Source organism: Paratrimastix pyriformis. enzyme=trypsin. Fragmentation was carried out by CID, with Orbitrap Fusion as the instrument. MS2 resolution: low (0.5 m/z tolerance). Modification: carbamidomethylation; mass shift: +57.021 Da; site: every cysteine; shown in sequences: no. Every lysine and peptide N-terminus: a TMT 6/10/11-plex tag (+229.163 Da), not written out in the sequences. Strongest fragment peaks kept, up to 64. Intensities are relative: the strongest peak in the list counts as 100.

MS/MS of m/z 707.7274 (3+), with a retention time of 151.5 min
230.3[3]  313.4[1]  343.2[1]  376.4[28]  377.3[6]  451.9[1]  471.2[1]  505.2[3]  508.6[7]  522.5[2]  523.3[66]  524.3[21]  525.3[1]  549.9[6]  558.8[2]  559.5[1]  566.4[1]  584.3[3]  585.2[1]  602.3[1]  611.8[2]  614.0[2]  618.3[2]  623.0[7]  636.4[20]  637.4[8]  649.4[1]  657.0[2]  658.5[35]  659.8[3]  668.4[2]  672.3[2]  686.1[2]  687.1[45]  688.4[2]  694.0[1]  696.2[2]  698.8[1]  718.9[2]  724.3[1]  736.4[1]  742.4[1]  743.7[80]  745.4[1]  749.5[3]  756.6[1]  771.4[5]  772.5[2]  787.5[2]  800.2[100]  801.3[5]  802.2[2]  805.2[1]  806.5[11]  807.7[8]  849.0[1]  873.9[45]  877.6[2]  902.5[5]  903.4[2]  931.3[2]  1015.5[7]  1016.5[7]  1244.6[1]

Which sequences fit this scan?
DDPDVMITQAGLLFK (0.99)

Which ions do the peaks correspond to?
y1 at 376.4 | y1 isotope at 377.3 | y2-H2O at 505.2 | y2 at 523.3 | y2 isotope at 524.3 | b8-H2O 2+ at 549.9 | b9 2+ at 623.0 | y3 at 636.4 | y3 isotope at 637.4 | b10 2+ at 658.5 | b11 2+ at 687.1 | b12 2+ at 743.7 | y4 at 749.5 | b5 at 771.4 | b5 isotope at 772.5 | b13 2+ at 800.2 | y5 at 806.5 | b14 2+ at 873.9 | y6 at 877.6 | b6 at 902.5 | b6 isotope at 903.4 | b7 at 1015.5 | b9 at 1244.6

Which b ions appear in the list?
b5, b6, b7, b9, b10, b11, b12, b13 and b14.

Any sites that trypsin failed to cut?
Count: 0.

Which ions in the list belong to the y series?
y1, y2, y3, y4, y5 and y6.

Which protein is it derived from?
Tetratricopeptide repeat protein 30A (PAPYR_3012, A0ABQ8UNL4), residues 140 to 154.